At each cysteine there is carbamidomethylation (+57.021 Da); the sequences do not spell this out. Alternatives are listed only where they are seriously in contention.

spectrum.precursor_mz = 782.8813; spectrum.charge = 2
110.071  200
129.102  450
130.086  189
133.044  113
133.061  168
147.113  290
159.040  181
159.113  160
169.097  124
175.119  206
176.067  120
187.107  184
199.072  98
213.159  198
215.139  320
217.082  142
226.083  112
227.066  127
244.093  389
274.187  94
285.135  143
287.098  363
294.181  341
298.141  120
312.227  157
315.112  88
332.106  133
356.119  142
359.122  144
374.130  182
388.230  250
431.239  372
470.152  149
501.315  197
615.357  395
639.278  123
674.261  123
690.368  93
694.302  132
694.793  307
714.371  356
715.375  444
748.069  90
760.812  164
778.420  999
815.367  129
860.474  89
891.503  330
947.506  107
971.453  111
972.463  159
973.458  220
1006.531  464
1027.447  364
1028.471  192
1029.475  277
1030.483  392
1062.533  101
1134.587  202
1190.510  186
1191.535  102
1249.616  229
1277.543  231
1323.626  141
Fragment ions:
* 175.119 = y1
* 274.187 = y2
* 388.230 = y3
* 501.315 = y4
* 615.357 = y5
* 778.420 = y6
* 891.503 = y7
* 1006.531 = y8
* 1134.587 = y9
* 1249.616 = y10
* 187.107 = b2
* 674.261 = b6
* 169.097 = b2-18
* 298.141 = b3-18
* 159.113 = a2
* 332.106 = int(SED)
* 359.122 = int(DQD)
Possible sequences:
1. VSEDQDIYNLNVR (99%)
Precursor mass error: -3.1 ppm
Share of listed intensity explained: 31%
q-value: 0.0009
Protein's organism: Nematostella vectensis
Observed mass: 1563.748 Da
Specificity: one end was not made by the enzyme
Residues whose order the peaks leave open: V1-S2

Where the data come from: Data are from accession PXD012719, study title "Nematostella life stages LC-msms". Organism: Nematostella vectensis. Protein digestion was performed with trypsin. MS/MS on Q Exactive, fragmentation by HCD.